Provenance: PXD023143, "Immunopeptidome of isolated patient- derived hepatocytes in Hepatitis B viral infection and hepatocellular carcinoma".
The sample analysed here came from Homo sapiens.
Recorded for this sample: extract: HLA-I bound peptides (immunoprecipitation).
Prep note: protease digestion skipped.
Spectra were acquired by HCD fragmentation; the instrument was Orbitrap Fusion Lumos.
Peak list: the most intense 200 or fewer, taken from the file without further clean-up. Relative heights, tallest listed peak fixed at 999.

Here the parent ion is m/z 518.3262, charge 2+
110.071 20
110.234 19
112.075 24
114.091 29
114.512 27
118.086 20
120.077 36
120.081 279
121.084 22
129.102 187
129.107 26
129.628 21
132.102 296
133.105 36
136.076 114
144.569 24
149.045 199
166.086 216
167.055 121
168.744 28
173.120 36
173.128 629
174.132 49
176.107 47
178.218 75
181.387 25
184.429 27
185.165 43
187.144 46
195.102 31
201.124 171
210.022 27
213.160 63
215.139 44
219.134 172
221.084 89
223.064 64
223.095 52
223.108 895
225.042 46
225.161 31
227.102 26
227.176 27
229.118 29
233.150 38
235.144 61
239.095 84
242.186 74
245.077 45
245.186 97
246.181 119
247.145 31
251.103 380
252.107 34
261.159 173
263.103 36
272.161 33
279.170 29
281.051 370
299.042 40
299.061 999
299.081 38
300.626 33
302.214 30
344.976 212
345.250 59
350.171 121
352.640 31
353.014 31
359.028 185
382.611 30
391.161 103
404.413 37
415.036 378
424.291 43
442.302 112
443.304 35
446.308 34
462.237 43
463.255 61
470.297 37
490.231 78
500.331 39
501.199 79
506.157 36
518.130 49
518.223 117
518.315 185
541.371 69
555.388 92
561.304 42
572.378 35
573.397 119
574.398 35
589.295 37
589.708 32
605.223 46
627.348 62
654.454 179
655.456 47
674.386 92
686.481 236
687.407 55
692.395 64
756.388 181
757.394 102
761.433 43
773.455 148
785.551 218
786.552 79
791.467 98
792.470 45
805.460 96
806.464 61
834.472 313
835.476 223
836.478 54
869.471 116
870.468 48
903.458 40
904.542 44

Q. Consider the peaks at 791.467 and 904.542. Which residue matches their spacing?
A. Gap: 113.075 | Match: leucine or isoleucine (L/I) | Residue mass: 113.084

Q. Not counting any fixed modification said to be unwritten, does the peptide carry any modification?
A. Nope.

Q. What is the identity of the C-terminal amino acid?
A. Leucine or isoleucine, symbol L/I.

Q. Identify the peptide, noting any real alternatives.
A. {"SYVLKTVLL": 0.99}

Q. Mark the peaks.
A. 132.102 y1 | 245.186 y2 | 573.397 y5 | 686.481 y6 | 785.551 y7 | 251.103 b2 | 350.171 b3 | 463.255 b4 | 692.395 b6 | 791.467 b7 | 904.542 b8 | 114.091 y1-18 | 227.176 y2-18 | 555.388 y5-18 | 674.386 b6-18 | 773.455 b7-18 | 223.108 a2 | 442.302 VLKT internal | 136.076 Imm-Y | 133.105 y1 M+1 | 252.107 b2 M+1 | 443.304 VLKT internal M+1 | 574.398 y5 M+1 | 786.552 y7 M+1 | 792.470 b7 M+1

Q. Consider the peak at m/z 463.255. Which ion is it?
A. It is b4 at m/z 463.255: the first 4 residues (SYVL), charge 1+.

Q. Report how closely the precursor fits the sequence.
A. The error is +0.3 ppm, given a calculated m/z of 518.3261.